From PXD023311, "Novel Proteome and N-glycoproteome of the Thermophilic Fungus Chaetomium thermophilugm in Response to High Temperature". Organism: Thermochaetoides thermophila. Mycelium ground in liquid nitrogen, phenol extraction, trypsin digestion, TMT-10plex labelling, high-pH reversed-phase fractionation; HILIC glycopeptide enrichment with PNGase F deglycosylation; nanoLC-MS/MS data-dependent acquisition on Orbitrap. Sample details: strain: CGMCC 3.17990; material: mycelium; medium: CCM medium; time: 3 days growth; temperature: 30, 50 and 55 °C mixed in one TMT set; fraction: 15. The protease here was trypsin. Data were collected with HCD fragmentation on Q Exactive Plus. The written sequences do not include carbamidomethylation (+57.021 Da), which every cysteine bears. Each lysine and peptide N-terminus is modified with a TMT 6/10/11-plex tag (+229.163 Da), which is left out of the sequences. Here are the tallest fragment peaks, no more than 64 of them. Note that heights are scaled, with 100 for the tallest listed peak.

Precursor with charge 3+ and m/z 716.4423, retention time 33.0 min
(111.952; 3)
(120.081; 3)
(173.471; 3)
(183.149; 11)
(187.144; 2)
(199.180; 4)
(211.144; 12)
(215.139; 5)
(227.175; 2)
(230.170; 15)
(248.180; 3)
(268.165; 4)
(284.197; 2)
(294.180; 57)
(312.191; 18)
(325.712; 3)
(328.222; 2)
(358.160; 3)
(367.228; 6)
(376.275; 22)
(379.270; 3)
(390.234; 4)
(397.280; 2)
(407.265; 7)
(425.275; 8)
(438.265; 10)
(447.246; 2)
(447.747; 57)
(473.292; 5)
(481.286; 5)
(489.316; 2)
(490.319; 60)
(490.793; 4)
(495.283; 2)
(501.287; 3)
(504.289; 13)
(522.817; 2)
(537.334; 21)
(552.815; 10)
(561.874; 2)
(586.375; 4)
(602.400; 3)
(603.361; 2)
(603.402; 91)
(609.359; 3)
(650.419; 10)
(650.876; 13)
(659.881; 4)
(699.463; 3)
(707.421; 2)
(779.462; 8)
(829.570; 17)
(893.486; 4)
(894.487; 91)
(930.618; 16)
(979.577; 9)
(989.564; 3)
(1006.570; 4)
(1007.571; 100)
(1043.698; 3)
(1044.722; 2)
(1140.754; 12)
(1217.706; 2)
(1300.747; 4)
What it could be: {"HAVLEDIPLTLIINK": 0.99}
PTMs: only the fixed ones
Chemical formula: C94[13C]8H173N21[15N]2O26
Calculated mass: 2146.3131 Da
Error: -3.7 ppm
Bonds covered: 13 of 14
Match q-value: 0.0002
Protein: 116 kDa u5 small nuclear ribonucleoprotein component-like protein (CTHT_0054900, G0SBV2)
Residues: 287-301
Species: Chaetomium thermophilum
Measured neutral mass: 2146.305 Da
Peak assignments:
(111.952; 3) ?
(120.081; 3) ?
(173.471; 3) ?
(183.149; 11) int IP-CO
(187.144; 2) int LT-CO
(199.180; 4) int LI-CO
(211.144; 12) int IP
(215.139; 5) int LT
(227.175; 2) int LI
(230.170; 15) whole tag
(248.180; 3) ?
(268.165; 4) ?
(284.197; 2) int AVL
(294.180; 57) int PLT-H2O
(312.191; 18) int PLT
(325.712; 3) b4++
(328.222; 2) int LTL
(358.160; 3) int LED
(367.228; 6) b1
(376.275; 22) y1
(379.270; 3) ?
(390.234; 4) b5++
(397.280; 2) ?
(407.265; 7) ?
(425.275; 8) int IPLT
(438.265; 10) b2
(447.246; 2) ?
(447.747; 57) b6++
(473.292; 5) y2-NH3
(481.286; 5) ?
(489.316; 2) ?
(490.319; 60) y2
(490.793; 4) ?
(495.283; 2) b7-H2O++
(501.287; 3) ?
(504.289; 13) b7++
(522.817; 2) ?
(537.334; 21) b3
(552.815; 10) b8++
(561.874; 2) y8-H2O++
(586.375; 4) y3-NH3
(602.400; 3) ?
(603.361; 2) ?
(603.402; 91) y3
(609.359; 3) b9++
(650.419; 10) b4
(650.876; 13) b10-H2O++
(659.881; 4) b10++
(699.463; 3) y4-NH3
(707.421; 2) b11-H2O++
(779.462; 8) b5
(829.570; 17) y5
(893.486; 4) ?
(894.487; 91) b6
(930.618; 16) y6
(979.577; 9) a7
(989.564; 3) b7-H2O
(1006.570; 4) ?
(1007.571; 100) b7
(1043.698; 3) y7
(1044.722; 2) ?
(1140.754; 12) y8
(1217.706; 2) b9
(1300.747; 4) b10-H2O